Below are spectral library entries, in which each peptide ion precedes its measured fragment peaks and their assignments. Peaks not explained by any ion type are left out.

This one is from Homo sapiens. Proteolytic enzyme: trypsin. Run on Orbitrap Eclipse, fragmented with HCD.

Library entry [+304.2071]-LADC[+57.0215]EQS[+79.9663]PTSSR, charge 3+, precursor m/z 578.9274
* (158.092 6) = y1-NH3
* (175.118 18) = y1
* (187.071 5) = int. AD
* (245.124 5) = y2-NH3
* (262.085 4) = int. C[+57.0215]E-CO
* (262.150 13) = y2
* (274.145 8) = y5++
* (276.064 5) = int. DC[+57.0215]
* (290.080 7) = int. C[+57.0215]E
* (305.214 14) = whole tag
* (308.655 17) = y6-H3PO4++
* (332.156 5) = y3-NH3
* (349.182 30) = y3
* (390.303 16) = a1
* (418.298 80) = b1
* (432.219 7) = y4-H2O
* (450.230 28) = y4
* (489.335 62) = b2
* (529.271 9) = y5-H2O
* (530.255 5) = y5-NH3
* (547.282 79) = y5
* (604.361 100) = b3
* (616.303 41) = y6-H3PO4
* (736.396 16) = a4
* (744.361 34) = y7-H3PO4
* (764.391 27) = b4
* (865.438 7) = a5
* (873.402 12) = y8-H3PO4
* (893.432 14) = b5
Posterior probability: 99%

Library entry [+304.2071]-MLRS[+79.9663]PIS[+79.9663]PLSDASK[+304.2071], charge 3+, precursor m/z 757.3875
* (305.213 18) = whole tag
* (353.223 25) = b3++
* (387.733 72) = b4-H3PO4++
* (436.255 20) = b1
* (436.722 51) = b4++
* (451.319 50) = y1
* (538.351 28) = y2
* (541.790 9) = b6++
* (549.338 12) = b2
* (576.301 100) = b7-H3PO4++
* (609.388 43) = y3
* (705.439 9) = b3
* (724.413 16) = y4
* (724.728 26) = p-H3PO4+++
* (774.460 41) = b4-H3PO4
* (782.399 10) = b11-H3PO4++
* (811.447 32) = y5
* (1021.582 49) = y7
* (1090.602 14) = y8-H3PO4
* (1300.740 13) = y10-H3PO4
Posterior probability: 99%

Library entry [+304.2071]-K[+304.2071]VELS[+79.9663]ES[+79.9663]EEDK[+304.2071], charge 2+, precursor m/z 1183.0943
* (305.213 90) = whole tag
* (451.319 100) = y1
* (566.345 20) = y2
* (695.386 13) = y3
* (709.520 18) = a1
* (737.515 86) = b1
* (808.585 13) = a2
* (824.431 9) = y4
* (836.583 33) = b2
* (937.628 7) = a3
* (965.624 28) = b3
* (1078.710 10) = b4
Posterior probability: 99%